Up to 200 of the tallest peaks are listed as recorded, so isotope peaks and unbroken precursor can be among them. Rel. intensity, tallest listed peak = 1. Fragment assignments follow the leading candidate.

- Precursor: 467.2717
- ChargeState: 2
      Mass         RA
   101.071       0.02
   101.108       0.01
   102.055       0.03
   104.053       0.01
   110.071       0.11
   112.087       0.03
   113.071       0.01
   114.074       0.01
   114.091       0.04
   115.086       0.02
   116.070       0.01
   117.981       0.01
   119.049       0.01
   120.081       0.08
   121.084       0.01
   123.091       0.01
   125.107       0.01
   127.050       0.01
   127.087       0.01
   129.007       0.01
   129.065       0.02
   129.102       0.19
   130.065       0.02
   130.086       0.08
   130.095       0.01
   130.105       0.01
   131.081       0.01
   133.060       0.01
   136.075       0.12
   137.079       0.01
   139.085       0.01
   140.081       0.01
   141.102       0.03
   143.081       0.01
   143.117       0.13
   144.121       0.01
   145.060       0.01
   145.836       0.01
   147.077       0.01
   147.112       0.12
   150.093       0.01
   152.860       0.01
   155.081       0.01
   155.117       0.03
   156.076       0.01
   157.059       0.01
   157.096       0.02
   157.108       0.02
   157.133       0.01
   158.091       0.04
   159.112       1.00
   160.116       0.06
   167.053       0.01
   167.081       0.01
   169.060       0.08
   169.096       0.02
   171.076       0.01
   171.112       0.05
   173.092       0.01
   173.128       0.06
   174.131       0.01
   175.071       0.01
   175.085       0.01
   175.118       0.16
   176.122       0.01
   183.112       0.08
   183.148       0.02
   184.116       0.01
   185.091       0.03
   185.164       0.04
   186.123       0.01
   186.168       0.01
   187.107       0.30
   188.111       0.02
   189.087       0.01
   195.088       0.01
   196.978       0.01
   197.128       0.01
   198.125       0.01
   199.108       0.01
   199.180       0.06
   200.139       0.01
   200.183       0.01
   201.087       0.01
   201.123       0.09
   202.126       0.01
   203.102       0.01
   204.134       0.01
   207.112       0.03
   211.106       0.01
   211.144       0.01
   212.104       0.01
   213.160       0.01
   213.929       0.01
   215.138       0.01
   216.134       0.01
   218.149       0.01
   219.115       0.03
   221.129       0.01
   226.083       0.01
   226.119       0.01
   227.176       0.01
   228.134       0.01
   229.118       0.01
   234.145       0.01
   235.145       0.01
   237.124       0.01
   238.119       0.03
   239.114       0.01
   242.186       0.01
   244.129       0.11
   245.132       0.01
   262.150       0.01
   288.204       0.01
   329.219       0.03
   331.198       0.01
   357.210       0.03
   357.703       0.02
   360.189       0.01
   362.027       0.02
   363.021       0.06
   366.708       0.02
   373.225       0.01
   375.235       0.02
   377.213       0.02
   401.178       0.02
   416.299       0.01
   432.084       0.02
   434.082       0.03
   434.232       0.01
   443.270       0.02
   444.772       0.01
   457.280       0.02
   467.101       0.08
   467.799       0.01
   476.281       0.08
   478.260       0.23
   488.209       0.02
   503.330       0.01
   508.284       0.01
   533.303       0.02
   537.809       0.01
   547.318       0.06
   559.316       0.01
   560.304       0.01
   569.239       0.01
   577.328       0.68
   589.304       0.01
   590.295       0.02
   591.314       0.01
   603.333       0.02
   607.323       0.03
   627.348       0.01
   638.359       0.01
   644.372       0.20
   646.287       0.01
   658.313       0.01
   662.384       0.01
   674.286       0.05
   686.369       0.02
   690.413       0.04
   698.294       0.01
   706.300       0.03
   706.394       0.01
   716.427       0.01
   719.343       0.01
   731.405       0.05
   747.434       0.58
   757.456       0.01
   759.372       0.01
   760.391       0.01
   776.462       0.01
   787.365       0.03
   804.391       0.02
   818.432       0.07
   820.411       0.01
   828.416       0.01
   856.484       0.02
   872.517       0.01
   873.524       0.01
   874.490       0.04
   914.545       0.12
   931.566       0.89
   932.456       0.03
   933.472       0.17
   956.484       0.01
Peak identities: 175.12 -> y1 +R; 377.21 -> y3 +TT; 478.26 -> y4 +T; 577.33 -> y5 +V; 690.41 -> y6 +I; 747.43 -> y7 +G; 187.11 -> b2 +SV; 244.13 -> b3 +G; 357.21 -> b4 +I; 157.11 -> y1-H2O; 158.09 -> y1-NH3; 360.19 -> y3-NH3; 559.32 -> y5-H2O; 560.30 -> y5-NH3; 169.10 -> b2-H2O; 226.12 -> b3-H2O; 159.11 -> a2; 216.13 -> a3; 329.22 -> a4; 129.10 -> internal-VG-CO; 143.12 -> internal-GI-CO; 157.10 -> internal-VG; 171.11 -> internal-GI; 173.13 -> internal-VT-CO; 183.11 -> internal-VT-H2O; 185.09 -> internal-TT-H2O; 185.16 -> internal-IV-CO; 201.12 -> internal-VT; 203.10 -> internal-TT; 213.16 -> internal-IV; 112.09 -> immonium R-NH3; 144.12 -> internal-GI-CO M+1; 160.12 -> a2 M+1; 174.13 -> internal-VT-CO M+1; 176.12 -> y1 M+1; 184.12 -> internal-VT-H2O M+1; 186.17 -> internal-IV-CO M+1; 188.11 -> b2 M+1; 202.13 -> internal-VT M+1; 245.13 -> b3 M+1
Possible identities:
- SVGIVTTTR | 0.99
Modified residues: none
Elemental formula: C39H72N12O14
Precursor error: -0.3 ppm
Explained intensity: 51%
Bond coverage: 6 of 8
Protein match: Alkaline phosphatase, tissue-nonspecific isozyme (ALPL, P05186)
Residues the ladder does not order: S1-V2

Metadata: Taxonomy: Homo sapiens. The sample was digested using trypsin. Measured on Q Exactive. Fragments with a clear isotope pattern were recalculated as singly charged ions.